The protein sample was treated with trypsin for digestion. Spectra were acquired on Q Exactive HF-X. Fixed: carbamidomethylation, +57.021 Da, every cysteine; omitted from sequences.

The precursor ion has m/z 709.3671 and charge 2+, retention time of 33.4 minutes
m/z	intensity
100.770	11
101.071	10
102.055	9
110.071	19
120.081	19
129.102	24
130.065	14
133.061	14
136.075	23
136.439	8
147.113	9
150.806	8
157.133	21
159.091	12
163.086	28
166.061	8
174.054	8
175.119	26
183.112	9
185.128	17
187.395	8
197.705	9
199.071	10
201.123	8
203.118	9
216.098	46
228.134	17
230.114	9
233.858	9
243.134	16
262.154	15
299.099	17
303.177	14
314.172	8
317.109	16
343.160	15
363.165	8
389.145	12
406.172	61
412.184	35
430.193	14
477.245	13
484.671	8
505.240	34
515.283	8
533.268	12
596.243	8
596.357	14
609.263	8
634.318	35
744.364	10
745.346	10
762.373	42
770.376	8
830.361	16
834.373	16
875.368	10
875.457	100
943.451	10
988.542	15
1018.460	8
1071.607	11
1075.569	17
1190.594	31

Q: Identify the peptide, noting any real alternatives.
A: LNDSILQTTEQR [99%]

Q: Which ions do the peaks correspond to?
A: 101.071 Q immonium; 102.055 E immonium; 175.119 y(1); 228.134 b(2); 299.099 internal-NDS-H2O; 303.177 y(2); 317.109 internal-NDS; 343.160 b(3); 412.184 b(4)-H2O; 430.193 b(4); 533.268 y(4); 634.318 y(5); 744.364 y(6)-H2O; 745.346 y(6)-NH3; 762.373 y(6); 875.457 y(7); 988.542 y(8); 1075.569 y(9); 1190.594 y(10)

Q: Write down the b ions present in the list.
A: b2, b3 and b4.

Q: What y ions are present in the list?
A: y1, y2, y4, y5, y6, y7, y8, y9 and y10.

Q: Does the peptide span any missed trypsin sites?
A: The peptide contains none.

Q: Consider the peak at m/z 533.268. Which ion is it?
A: The ion at m/z 533.268 is y(4), corresponding to the last 4 residues (TEQR), charge 1+.